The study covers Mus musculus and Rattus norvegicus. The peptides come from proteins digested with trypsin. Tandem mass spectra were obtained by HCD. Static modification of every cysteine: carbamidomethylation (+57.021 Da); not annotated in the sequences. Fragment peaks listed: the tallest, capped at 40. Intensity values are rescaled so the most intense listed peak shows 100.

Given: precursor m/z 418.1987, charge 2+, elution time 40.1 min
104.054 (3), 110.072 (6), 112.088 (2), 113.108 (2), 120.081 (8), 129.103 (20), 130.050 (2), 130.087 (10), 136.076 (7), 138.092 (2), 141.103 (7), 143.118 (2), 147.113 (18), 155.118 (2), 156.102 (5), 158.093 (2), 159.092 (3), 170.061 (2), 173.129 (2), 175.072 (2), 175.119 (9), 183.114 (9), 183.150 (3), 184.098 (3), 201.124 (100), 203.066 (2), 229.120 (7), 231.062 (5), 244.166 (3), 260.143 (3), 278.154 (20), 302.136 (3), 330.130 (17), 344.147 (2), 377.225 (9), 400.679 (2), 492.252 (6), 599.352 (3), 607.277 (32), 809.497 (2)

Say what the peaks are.
y1+ +K	147.113
y2+ +M	278.154
y3+ +V	377.225
y4+ +D	492.252
y5+ +D	607.277
b2+ +DL	229.120
b3+ +D	344.147
y1-H2O+	129.103
y1-NH3+	130.087
y2-H2O+	260.143
a2+	201.124
int DD-CO	203.066
int DD	231.062
int DDV	330.130
M immonium	104.054

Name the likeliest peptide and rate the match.
DLDDVMK (prob. 98%)